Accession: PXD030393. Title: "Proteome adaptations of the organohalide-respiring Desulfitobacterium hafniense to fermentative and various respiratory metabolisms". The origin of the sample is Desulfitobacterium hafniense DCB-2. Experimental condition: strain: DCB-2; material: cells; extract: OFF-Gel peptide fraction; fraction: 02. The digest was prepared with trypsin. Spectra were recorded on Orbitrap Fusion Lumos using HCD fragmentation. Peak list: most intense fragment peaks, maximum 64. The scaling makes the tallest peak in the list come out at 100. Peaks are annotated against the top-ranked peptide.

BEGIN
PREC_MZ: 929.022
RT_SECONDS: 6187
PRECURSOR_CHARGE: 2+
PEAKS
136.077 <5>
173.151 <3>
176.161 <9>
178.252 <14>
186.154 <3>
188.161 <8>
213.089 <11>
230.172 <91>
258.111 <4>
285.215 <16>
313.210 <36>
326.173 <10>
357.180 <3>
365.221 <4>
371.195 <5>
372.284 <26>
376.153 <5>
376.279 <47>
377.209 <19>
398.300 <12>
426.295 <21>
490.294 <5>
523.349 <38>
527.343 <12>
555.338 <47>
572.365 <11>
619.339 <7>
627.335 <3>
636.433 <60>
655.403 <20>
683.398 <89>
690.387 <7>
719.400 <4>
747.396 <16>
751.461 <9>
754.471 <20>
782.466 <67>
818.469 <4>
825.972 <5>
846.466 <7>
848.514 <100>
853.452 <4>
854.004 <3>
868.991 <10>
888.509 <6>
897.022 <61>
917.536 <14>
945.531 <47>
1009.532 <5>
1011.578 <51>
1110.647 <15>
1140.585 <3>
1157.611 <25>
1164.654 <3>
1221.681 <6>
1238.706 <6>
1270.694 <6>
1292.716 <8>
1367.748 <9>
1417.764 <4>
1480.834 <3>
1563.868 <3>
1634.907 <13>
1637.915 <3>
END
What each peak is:
* 376.279 = y1
* 523.349 = y2
* 636.433 = y3
* 751.461 = y4
* 848.514 = y5
* 1011.578 = y6
* 1110.647 = y7
* 1238.706 = y8
* 1367.748 = y9
* 1480.834 = y10
* 377.209 = b1
* 490.294 = b2
* 619.339 = b3
* 747.396 = b4
* 846.466 = b5
* 1009.532 = b6
* 1221.681 = y8-NH3
* 426.295 = b2-CH4SO
* 555.338 = b3-CH4SO
* 683.398 = b4-CH4SO
* 782.466 = b5-CH4SO
* 945.531 = b6-CH4SO
* 1157.611 = b8-CH4SO
* 1270.694 = b9-CH4SO
* 1417.764 = b10-CH4SO
* 719.400 = a4
* 818.469 = a5
* 897.022 = precursor-CH4SO(2+)
* 326.173 = int(PDI)
* 357.180 = int(EQV)
* 371.195 = int(IEQ)
* 376.153 = int(YPD)
* 136.077 = immonium Y
* 230.172 = tag ion
Potential peptides: {"(tmt)-M(ox)IEQVYPDIFK(tmt)": "confident, 99%"}
Calculated mass: 1856.0160 Da | Share of listed intensity explained: 75% | Taxon: Desulfitobacterium hafniense | Precursor neutral mass: 1856.029 Da | Order not fixed by the main ion series: none